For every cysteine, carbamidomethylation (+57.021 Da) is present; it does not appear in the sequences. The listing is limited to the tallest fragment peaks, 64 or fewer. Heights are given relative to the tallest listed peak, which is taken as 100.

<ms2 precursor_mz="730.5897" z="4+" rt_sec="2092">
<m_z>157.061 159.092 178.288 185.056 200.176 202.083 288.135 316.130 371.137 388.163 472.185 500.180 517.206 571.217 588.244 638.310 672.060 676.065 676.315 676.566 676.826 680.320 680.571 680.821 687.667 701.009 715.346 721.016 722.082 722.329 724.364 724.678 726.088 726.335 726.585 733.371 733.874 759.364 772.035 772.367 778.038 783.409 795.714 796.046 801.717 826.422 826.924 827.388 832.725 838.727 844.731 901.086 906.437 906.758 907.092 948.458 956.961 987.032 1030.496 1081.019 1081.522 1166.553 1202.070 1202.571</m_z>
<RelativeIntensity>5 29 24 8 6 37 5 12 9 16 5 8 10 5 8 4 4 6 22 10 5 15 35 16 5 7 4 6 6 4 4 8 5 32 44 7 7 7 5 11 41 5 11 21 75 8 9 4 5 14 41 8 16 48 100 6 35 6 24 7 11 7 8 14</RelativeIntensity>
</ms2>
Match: SNWEAGNTFTCSVLHEGLHNHHTE[Methyl]K
Est. probability: 0.20
Next best: SNWEAGNTFTCSVLHE[Methyl]GLHNHHTEK (prob. 0.15)
Neutral mass: 2918.330 Da
Explained peaks for the leading candidate: 907.092 -> y23+++ iso1, 801.717 -> y21+++, 906.758 -> y23+++, 726.585 -> parent-NH3++++ iso1, 778.038 -> y20+++, 844.731 -> y22+++, 202.083 -> b2, 956.961 -> y16++, 680.571 -> y23++++ iso1, 726.335 -> parent-NH3++++, 159.092 -> imm. W, 1030.496 -> y17++, 906.437 -> y15++, 680.821 -> y23++++ iso2, 388.163 -> b3, 680.320 -> y23++++, 1202.571 -> y21++ iso1, 316.130 -> int WE, 1081.522 -> y18++ iso1, 517.206 -> b4, 826.924 -> y14++ iso1, 371.137 -> b3-NH3, 500.180 -> b4-NH3, 185.056 -> b2-NH3, 588.244 -> b5, 826.422 -> y14++, 1202.070 -> y21++, 733.874 -> y12++ iso1, 733.371 -> y12++, 1166.553 -> y20++, 1081.019 -> y18++, 721.016 -> y18+++, 288.135 -> int WE-CO, 676.826 -> y11++, 571.217 -> b5-NH3, 726.088 -> parent-H2O++++, 724.364 -> y12-H2O++, 638.310 -> y16+++

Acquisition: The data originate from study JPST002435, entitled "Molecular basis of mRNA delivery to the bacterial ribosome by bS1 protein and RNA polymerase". The sample was sourced from Escherichia coli. Experimental condition: fraction: peptide SEC fraction 8. Peptides were generated by digestion with trypsin. The instrument was Orbitrap Fusion Lumos, and the fragmentation method was HCD.